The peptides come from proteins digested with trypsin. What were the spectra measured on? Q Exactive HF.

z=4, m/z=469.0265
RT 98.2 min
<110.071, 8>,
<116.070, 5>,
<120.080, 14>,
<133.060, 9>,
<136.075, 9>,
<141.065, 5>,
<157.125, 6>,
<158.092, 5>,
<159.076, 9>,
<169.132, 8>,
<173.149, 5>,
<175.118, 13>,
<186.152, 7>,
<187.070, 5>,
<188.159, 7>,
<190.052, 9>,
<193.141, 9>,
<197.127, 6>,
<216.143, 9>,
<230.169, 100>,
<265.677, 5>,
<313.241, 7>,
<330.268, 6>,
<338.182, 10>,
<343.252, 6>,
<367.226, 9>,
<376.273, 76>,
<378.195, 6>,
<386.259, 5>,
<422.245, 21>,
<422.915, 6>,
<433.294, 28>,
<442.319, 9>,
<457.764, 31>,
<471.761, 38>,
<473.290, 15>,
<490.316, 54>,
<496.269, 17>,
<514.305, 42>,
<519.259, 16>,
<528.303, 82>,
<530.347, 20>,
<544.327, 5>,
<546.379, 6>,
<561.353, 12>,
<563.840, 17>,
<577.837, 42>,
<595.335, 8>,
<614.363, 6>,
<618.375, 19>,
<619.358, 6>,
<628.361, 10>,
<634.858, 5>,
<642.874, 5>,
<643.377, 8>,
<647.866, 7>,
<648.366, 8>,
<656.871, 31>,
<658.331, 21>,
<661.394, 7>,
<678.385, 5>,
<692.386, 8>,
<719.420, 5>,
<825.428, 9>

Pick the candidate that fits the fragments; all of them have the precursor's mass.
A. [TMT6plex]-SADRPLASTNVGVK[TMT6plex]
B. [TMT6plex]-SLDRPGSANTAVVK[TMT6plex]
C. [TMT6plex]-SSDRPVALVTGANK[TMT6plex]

Answer: C ([TMT6plex]-SSDRPVALVTGANK[TMT6plex]).

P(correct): 99%
Fragment annotation:
- 230.169: cleaved tag
- 528.303: b8^2
- 376.273: y1
- 490.316: y2
- 577.837: b9^2
- 471.761: b7^2
- 656.871: b11^2
- 658.331: b4-NH3
- 618.375: y4
- 519.259: b3
- 473.290: y2-NH3
- 561.353: y3
- 338.182: b4^2
- 628.361: b10^2
- 159.076: int TG
- 692.386: b12^2
- 169.132: int PV-CO
- 648.366: b11-H2O^2 M+1
- 647.866: b11-H2O^2
- 378.195: b5-NH3^2
- 619.358: b10-H2O^2
- 197.127: int PV
- 544.327: y3-NH3
- 141.065: int TG-H2O
- 719.420: y5